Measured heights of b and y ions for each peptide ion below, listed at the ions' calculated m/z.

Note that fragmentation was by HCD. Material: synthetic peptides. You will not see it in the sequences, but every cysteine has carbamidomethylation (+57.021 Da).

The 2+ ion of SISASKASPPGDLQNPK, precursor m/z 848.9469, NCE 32
147.113=22 [y1]
201.123=82 [b2]
244.166=236 [y2]
288.155=58 [b3]
358.208=112 [y3]
359.193=59 [b4]
446.225=84 [b5]
486.267=22 [y4]
574.320=66 [b6]
599.351=151 [y5]
626.338=89 [y12^2+]
645.357=284 [b7]
669.854=70 [y13^2+]
670.346=52 [b14^2+]
705.373=46 [y14^2+]
714.378=118 [y6]
732.389=389 [b8]
748.889=106 [y15^2+]
771.400=20 [y7]
829.441=14 [b9]
868.452=135 [y8]
965.505=1000 [y9]
1052.537=466 [y10]
1098.543=62 [b12]
1123.574=346 [y11]
1211.627=14 [b13]
1251.669=69 [y12]
1338.701=57 [y13]
1339.685=54 [b14]
1453.728=63 [b15]

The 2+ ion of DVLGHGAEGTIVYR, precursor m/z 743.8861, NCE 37
175.119=220 [y1]
215.103=196 [b2]
328.187=29 [b3]
338.182=46 [y2]
437.251=38 [y3]
522.267=40 [b5]
550.335=32 [y4]
551.786=299 [y10^2+]
579.289=38 [b6]
580.296=81 [y11^2+]
636.838=36 [y12^2+]
650.326=43 [b7]
708.404=217 [y6]
837.446=145 [y7]
908.484=231 [y8]
937.437=28 [b10]
965.505=1000 [y9]
1102.564=139 [y10]
1159.585=371 [y11]
1272.670=79 [y12]

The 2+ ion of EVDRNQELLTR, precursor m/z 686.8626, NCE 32
175.119=448 [y1]
229.118=45 [b2]
276.167=132 [y2]
371.678=6 [b6^2+]
389.251=136 [y3]
436.199=66 [b7^2+]
492.741=36 [b8^2+]
500.246=93 [b4]
502.335=362 [y4]
515.294=1000 [y8^2+]
572.807=66 [y9^2+]
599.807=27 [b10^2+]
614.289=41 [b5]
622.341=442 [y10^2+]
631.377=87 [y5]
742.348=47 [b6]
759.436=124 [y6]
871.390=311 [b7]
873.479=242 [y7]
984.474=205 [b8]
1097.559=169 [b9]
1198.606=131 [b10]

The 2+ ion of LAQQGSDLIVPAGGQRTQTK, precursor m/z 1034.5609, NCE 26
313.187=28 [b3]
441.246=29 [b4]
477.267=10 [y4]
498.267=12 [b5]
585.299=10 [b6]
633.368=9 [y5]
684.902=11 [y13^2+]
700.326=151 [b7]
761.426=8 [y6]
813.410=114 [b8]
814.442=54 [y16^2+]
818.448=23 [y7]
875.469=45 [y8]
878.471=57 [y17^2+]
910.984=12 [b18^2+]
926.494=213 [b9]
942.500=110 [y18^2+]
946.506=21 [y9]
961.508=50 [b19^2+]
978.019=52 [y19^2+]
1025.563=547 [b10]
1043.559=1000 [y10]
1142.628=321 [y11]
1193.652=9 [b12]
1255.712=85 [y12]
1368.796=98 [y13]
1483.823=10 [y14]
1627.876=22 [y16]

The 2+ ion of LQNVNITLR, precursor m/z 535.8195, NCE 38
175.119=371 [y1]
242.150=540 [b2]
251.671=2 [y4^2+]
288.203=119 [y2]
356.193=165 [b3]
389.251=292 [y3]
455.261=16 [b4]
502.335=188 [y4]
569.304=5 [b5]
616.378=523 [y5]
682.388=2 [b6]
715.446=274 [y6]
829.489=1000 [y7]
957.548=71 [y8]

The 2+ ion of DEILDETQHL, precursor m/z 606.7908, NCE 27
132.102=22 [y1]
245.077=1000 [b2]
269.161=164 [y2]
358.161=464 [b3]
397.219=31 [y3]
428.214=22 [y7^2+]
471.245=53 [b4]
484.756=76 [y8^2+]
498.267=100 [y4]
586.272=13 [b5]
627.310=123 [y5]
742.337=665 [y6]
855.421=774 [y7]
968.505=197 [y8]
1081.480=8 [b9]

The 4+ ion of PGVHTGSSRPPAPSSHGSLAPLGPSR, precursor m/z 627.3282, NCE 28
155.081=52 [b2]
175.119=20 [y1]
254.150=37 [b3]
313.685=365 [y6^2+]
349.203=52 [y7^2+]
359.204=89 [y3]
391.209=65 [b4]
416.225=129 [y4]
440.225=81 [b9^2+]
492.257=28 [b5]
518.259=105 [b16^3+]
529.309=76 [y5]
537.266=192 [b17^3+]
546.301=22 [y11^2+]
566.276=587 [b18^3+]
603.971=434 [b19^3+]
626.362=1000 [y6]
653.345=17 [y20^3+]
672.352=64 [y21^3+]
697.399=213 [y7]
697.696=22 [b22^3+]
706.035=103 [y22^3+]
708.355=85 [b15^2+]
723.342=20 [b8]
751.721=83 [y23^3+]
776.884=60 [b16^2+]
803.751=36 [y25^3+]
805.395=27 [b17^2+]
810.483=75 [y8]
814.431=60 [y17^2+]
848.911=47 [b18^2+]
897.515=50 [y9]
905.453=70 [b19^2+]
940.972=172 [b20^2+]
954.537=91 [y10]

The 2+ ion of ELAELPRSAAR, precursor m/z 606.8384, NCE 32
175.119=1000 [y1]
243.134=350 [b2]
314.171=306 [b3]
329.193=190 [y6^2+]
385.735=842 [y7^2+]
404.225=138 [y4]
443.214=247 [b4]
484.264=67 [b9^2+]
485.775=163 [y9^2+]
542.317=931 [y10^2+]
556.298=65 [b5]
657.379=143 [y6]
809.452=56 [b7]
967.521=73 [b9]
970.543=90 [y9]
1038.558=389 [b10]

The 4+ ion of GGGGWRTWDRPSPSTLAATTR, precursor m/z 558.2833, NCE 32
115.050=34 [b2]
175.119=188 [y1]
260.148=35 [y5^2+]
276.167=88 [y2]
377.214=348 [y3]
448.251=602 [y4]
519.289=1000 [y5]
565.268=65 [b10^2+]
632.373=148 [y6]
657.310=149 [b12^2+]
686.863=64 [y13^2+]
687.020=54 [y18^3+]
706.028=83 [y19^3+]
749.353=174 [b14^2+]
799.877=741 [b15^2+]
856.419=269 [b16^2+]
891.937=88 [b17^2+]
973.427=65 [b9]

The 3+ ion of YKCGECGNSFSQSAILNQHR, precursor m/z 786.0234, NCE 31
175.119=251 [y1]
277.643=43 [y4^2+]
292.166=341 [b2]
312.178=197 [y2]
334.185=88 [y5^2+]
390.727=116 [y6^2+]
426.246=111 [y7^2+]
440.236=165 [y3]
452.196=177 [b3]
469.762=55 [y8^2+]
485.181=43 [b8^2+]
528.697=99 [b9^2+]
533.791=29 [y9^2+]
554.279=650 [y4]
577.307=64 [y10^2+]
638.260=96 [b5]
645.748=75 [b11^2+]
650.841=54 [y11^2+]
667.363=1000 [y5]
709.777=43 [b12^2+]
753.293=57 [b13^2+]
780.448=659 [y6]
798.291=53 [b6]
851.485=547 [y7]
859.905=106 [y15^2+]
924.426=37 [y16^2+]
938.517=787 [y8]
952.937=66 [y17^2+]
969.355=83 [b8]
1032.952=188 [y18^2+]
1056.387=118 [b9]
1066.575=210 [y9]
1153.607=341 [y10]
1203.456=98 [b10]
1290.488=83 [b11]
1300.676=53 [y11]

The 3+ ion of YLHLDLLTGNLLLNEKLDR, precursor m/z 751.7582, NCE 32
175.119=471 [y1]
266.166=9 [y4^2+]
277.155=51 [b2]
290.146=127 [y2]
330.687=8 [y5^2+]
387.709=112 [y6^2+]
403.230=191 [y3]
414.214=885 [b3]
444.251=260 [y7^2+]
485.274=52 [b8^2+]
500.793=157 [y8^2+]
513.785=9 [b9^2+]
527.298=133 [b4]
531.325=244 [y4]
557.335=81 [y9^2+]
570.806=167 [b10^2+]
614.356=57 [y10^2+]
627.348=199 [b11^2+]
642.325=198 [b5]
642.867=124 [y11^2+]
660.367=822 [y5]
693.391=274 [y12^2+]
749.933=163 [y13^2+]
755.409=254 [b6]
774.410=840 [y6]
806.475=124 [y14^2+]
863.989=427 [y15^2+]
868.493=266 [b7]
887.495=1000 [y7]
920.531=295 [y16^2+]
969.540=78 [b8]
982.564=17 [b17^2+]
989.060=156 [y17^2+]
1000.579=521 [y8]
1026.562=71 [b9]
1113.663=99 [y9]
1140.605=302 [b10]
1227.706=48 [y10]
1253.689=152 [b11]
1284.727=114 [y11]
1366.773=51 [b12]
1385.775=85 [y12]